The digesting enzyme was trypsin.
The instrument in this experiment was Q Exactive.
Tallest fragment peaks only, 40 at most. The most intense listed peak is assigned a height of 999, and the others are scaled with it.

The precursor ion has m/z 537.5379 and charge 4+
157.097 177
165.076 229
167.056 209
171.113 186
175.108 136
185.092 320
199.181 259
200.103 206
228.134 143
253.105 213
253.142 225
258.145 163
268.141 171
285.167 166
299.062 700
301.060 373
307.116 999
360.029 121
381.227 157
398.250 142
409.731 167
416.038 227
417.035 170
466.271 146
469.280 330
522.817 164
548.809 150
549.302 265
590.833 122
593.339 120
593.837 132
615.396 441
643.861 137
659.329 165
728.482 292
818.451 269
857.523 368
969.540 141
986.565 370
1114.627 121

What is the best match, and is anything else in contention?
QRLM(+15.99)GGTTTAQEEIARLQK
Certainty: high, 99%

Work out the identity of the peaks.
[(615.396, "y_5+"), (986.565, "y_8+"), (857.523, "y_7+"), (728.482, "y_6+"), (549.302, "y_9-NH3++"), (268.141, "b_2-NH3+"), (285.167, "b_2+"), (659.329, "b_6+"), (258.145, "y_2-NH3+"), (381.227, "b_3-NH3+"), (548.809, "y_9-H2O++"), (398.250, "b_3+"), (969.540, "y_8-NH3+"), (643.861, "y_11++"), (593.837, "y_10++ M+1"), (1114.627, "y_9+"), (593.339, "y_10++")]

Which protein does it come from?
OmpA-like domain-containing protein (NITMOv2_2507, A0A0K2GD97), residues 202 to 220.

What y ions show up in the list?
y5, y6, y7, y8, y9, y10 and y11.

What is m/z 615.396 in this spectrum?
m/z: 615.396 | Ion: y_5+ | Description: the last 5 residues (ARLQK), charge 1+